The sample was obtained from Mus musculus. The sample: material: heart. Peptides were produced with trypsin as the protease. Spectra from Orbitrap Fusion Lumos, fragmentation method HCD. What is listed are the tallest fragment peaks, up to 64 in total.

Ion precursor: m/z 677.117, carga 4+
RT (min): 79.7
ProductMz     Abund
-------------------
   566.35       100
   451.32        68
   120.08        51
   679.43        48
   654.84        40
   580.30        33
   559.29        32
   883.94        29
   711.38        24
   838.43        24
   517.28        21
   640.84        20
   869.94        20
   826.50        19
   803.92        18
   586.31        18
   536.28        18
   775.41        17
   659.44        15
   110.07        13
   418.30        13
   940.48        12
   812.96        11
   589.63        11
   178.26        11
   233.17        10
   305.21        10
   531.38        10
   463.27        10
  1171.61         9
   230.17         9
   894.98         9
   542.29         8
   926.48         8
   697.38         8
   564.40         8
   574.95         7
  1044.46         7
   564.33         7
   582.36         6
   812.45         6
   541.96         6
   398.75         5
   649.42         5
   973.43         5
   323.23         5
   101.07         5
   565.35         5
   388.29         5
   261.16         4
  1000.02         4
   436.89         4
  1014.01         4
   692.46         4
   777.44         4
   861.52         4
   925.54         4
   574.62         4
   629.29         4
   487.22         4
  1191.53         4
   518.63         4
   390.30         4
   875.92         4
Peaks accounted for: {"y1 +K(+304.21)": 451.32, "y2 +D": 566.35, "y3 +I": 679.43, "y4 +F": 826.50, "b1 +(+304.21)-I": 418.30, "b2 +I": 531.38, "b3 +Q": 659.44, "b4++ +H": 398.75, "b5 +E": 925.54, "b5++": 463.27, "b7 +MD": 1171.61, "b7++": 586.31, "b8++ +H": 654.84, "b8+++": 436.89, "b9++ +L": 711.38, "b10++ +Q": 775.41, "b10+++": 517.28, "b11++ +G": 803.92, "b11+++": 536.28, "b12++ +C(+57.02)": 883.94, "b12+++": 589.63, "b13++ +L": 940.48, "b14++ +F": 1014.01, "a1": 390.30, "LF-CO internal": 233.17, "LF internal": 261.16, "Q immonium": 101.07, "H immonium": 110.07, "F immonium": 120.08, "cleaved tag": 305.21}
Putative peptide: (+304.21)-IIQHEMDHLQGC(+57.02)LFIDK(+304.21)
How sure: very strong
Modified residues: a TMTpro tag on the N-terminus, carbamidomethylation on C12 and a TMTpro tag on K17 | Molecular formula: C108[13C]14H195N27[15N]4O33S2 | Monoisotopic mass: 2704.4326 Da | Explained intensity: 67% | Protein: Peptide deformylase, mitochondrial (Pdf, S4R2K0) | Organism: Mus musculus | Precursor neutral mass: 2704.439 Da